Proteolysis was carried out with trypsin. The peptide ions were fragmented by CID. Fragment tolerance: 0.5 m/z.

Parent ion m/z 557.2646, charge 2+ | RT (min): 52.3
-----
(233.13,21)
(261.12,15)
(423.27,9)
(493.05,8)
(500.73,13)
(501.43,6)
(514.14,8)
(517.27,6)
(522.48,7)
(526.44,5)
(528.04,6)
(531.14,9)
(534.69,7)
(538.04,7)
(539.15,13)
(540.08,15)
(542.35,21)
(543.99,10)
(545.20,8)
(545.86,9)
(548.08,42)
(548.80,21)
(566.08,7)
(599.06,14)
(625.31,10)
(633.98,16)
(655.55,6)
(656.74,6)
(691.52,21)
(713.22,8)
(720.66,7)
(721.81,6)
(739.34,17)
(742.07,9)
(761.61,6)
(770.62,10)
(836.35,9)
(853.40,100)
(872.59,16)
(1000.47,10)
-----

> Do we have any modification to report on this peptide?
Modifications to report: none.

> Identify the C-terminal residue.
Lysine (K)

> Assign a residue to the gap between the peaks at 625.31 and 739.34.
Spacing 114.03 -> asparagine (N), residue mass 114.04.

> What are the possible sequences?
LFNNSDFEK 0.99

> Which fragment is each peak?
y3: 423.27
y5: 625.31
y6: 739.34
y7: 853.40
y8: 1000.47
y8^2: 500.73
b2: 261.12
y7-NH3: 836.35
a2: 233.13
precursor-H2O^2: 548.08

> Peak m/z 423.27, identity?
mz=423.27; ion=y3; description=the last 3 residues (FEK), charge 1+

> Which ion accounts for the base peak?
The identity of the m/z 853.40 peak is y7: the last 7 residues (NNSDFEK), charge 1+.

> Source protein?
Acetyltransferase, GNAT family protein (NWMN_1933, A0A0H3KHU0), residues 10 to 18.

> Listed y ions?
y3, y5, y6, y7 and y8.